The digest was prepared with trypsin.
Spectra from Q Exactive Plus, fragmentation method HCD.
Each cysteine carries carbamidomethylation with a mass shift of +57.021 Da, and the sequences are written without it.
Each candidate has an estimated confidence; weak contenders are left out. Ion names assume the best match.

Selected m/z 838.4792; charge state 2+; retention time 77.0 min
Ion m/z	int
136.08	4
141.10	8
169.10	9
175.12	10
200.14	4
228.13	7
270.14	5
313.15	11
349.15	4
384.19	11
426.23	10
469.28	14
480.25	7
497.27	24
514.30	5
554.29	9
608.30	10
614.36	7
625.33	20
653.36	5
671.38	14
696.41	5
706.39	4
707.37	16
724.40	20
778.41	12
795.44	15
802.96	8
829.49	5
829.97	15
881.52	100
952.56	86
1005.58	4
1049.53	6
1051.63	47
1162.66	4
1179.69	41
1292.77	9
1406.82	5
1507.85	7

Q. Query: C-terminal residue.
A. Arginine, written R.

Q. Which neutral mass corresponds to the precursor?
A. That works out to 1674.944 Da: (m/z − 1.00728) × 2.

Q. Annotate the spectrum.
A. 175.12: y1 +R, 614.36: y5, 671.38: y6 +G, 881.52: y8 +PL, 952.56: y9 +A, 1051.63: y10 +V, 1179.69: y11 +Q, 1292.77: y12 +L, 1406.82: y13 +N, 1507.85: y14 +T, 802.96: y15(2+) +P, 169.10: b2 +AP, 270.14: b3 +T, 384.19: b4 +N, 497.27: b5 +L, 625.33: b6 +Q, 724.40: b7 +V, 795.44: b8 +A, 1005.58: b10 +PL, 1162.66: y11-NH3, 480.25: b5-NH3, 608.30: b6-NH3, 706.39: b7-H2O, 707.37: b7-NH3, 778.41: b8-NH3, 141.10: a2, 469.28: a5, 829.97: prec-NH3(2+), 200.14: int(NL-CO), 228.13: int(NL), 313.15: int(PTN), 426.23: int(PTNL), 554.29: int(PTNLQ), 653.36: int(PTNLQV)

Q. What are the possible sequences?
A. APTNLQVAPLGPTQIR
Chance of being right: 0.99

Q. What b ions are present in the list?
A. b2, b3, b4, b5, b6, b7, b8 and b10.